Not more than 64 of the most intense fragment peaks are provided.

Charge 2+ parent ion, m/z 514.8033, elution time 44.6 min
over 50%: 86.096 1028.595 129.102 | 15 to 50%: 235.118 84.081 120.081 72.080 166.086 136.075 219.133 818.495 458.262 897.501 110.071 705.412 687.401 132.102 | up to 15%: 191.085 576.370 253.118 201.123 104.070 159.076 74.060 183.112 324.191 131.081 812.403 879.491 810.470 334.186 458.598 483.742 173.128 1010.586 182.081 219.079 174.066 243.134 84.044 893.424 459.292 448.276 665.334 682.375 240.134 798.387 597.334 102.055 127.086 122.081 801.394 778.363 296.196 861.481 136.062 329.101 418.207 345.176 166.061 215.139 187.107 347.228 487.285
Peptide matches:
1) (pyro)-QVIEKTKSL | 99%
Molecular formula: C46H81N11O15; Calculated mass: 1027.5914 Da; Precursor error: +0.7 ppm; Cleavages seen: 7 of 8; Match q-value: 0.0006; Protein: Eukaryotic translation initiation factor 3 subunit E (EIF3E, P60228); Residues: 403-411; Protein's organism: Homo sapiens; Order taken from the database: Q1-V2
What each peak is: 72.080 Imm-V; 74.060 Imm-T; 84.044 a1; 84.081 Imm-K-NH3; 86.096 Imm-L/I; 102.055 Imm-E; 132.102 y1; 183.112 a2; 201.123 y2-H2O; 219.133 y2; 296.196 a3; 324.191 b3; 347.228 y3; 448.276 y4; 487.285 int EKTK; 576.370 y5; 682.375 b6; 687.401 y6-H2O; 705.412 y6; 810.470 b7; 818.495 y7; 879.491 b8-H2O; 897.501 b8; 1028.595 precursor

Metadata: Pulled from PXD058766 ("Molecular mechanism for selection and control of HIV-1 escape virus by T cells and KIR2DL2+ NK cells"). The study covers Homo sapiens and Human immunodeficiency virus 1. The study examines how HLA-C*12:02-restricted CD8+ T cells select an HIV-1 Pol escape mutant (PolV472A) and how KIR2DL2+ NK cells recognise cells infected with it. HLA class I immunopeptidomes were profiled from CD4.221-C*12:02 cells infected with wild-type NL4-3 or the PolV472A mutant virus, each sample split into odd and even HPLC fraction pools. Sample details: strain: CD4.221-C*12:02; material: B lymphoblastoid cells; treatment: HIV-1 NL4-3 infection; genotype: virus wild type; time: 3 days post infection; extract: HLA class I peptides (W6/32 immunoprecipitation); fraction: odd fraction pool. No protease step here; the peptides were measured undigested. The spectra were recorded on Q Exactive HF.